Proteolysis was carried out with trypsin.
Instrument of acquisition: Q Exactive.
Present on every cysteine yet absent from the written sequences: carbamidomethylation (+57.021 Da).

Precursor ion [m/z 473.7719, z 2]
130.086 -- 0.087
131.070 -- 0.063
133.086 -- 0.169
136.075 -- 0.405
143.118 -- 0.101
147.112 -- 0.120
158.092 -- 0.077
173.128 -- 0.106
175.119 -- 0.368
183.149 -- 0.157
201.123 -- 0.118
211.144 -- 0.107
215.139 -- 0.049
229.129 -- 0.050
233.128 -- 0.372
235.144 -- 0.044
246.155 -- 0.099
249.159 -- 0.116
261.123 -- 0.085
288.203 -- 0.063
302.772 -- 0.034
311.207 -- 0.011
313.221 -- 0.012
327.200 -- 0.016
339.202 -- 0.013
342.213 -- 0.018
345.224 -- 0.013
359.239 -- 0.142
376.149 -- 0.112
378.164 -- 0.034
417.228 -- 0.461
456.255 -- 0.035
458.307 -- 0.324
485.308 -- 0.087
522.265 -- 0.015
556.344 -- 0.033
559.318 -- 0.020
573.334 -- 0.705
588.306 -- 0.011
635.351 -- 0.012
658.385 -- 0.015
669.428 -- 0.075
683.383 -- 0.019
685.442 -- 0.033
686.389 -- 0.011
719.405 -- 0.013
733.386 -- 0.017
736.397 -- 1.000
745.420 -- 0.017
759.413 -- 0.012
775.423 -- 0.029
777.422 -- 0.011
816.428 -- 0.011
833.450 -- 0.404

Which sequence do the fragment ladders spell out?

The precursor, m/z 473.7719 with charge state 2+, has neutral mass 945.529 Da.

y ions in order from the C-terminus, measured from water plus a proton (19.018):
y1 175.119: +156.101 = R
y2 246.155: +71.036 = A
y3 359.239: +113.084 = L/I
y4 458.307: +99.068 = V
y5 573.334: +115.027 = D
y6 736.397: +163.063 = Y
y7 833.450: +97.053 = P
From the final y ion to the full peptide (MH+): 113.09 = L/I

Series: b; read from: N-terminus; start: a proton (1.007):
b2 211.144: +210.137 = tentatively L/I + P, order unknown
b? 588.306: +377.162 = a gap, not read here
From the final b ion to the full peptide (MH+, water subtracted): 340.22 = a gap, not read here

The matched peptide is LPYDVLAR, calculated mass 945.528 Da. Telling L from I takes more than these masses.

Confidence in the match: very high, 99%
Explained peaks:
| m/z | ion |
|---|---|
| 136.075 | imm Y |
| 158.092 | y1-NH3 |
| 175.119 | y1 |
| 183.149 | a2 |
| 211.144 | b2 |
| 229.129 | y2-NH3 |
| 233.128 | internal-PY-CO |
| 246.155 | y2 |
| 261.123 | internal-PY |
| 342.213 | y3-NH3 |
| 359.239 | y3 |
| 376.149 | internal-PYD |
| 378.164 | internal-YDV |
| 417.228 | y7 2+ |
| 458.307 | y4 |
| 573.334 | y5 |
| 588.306 | b5 |
| 736.397 | y6 |
| 816.428 | y7-NH3 |
| 833.450 | y7 |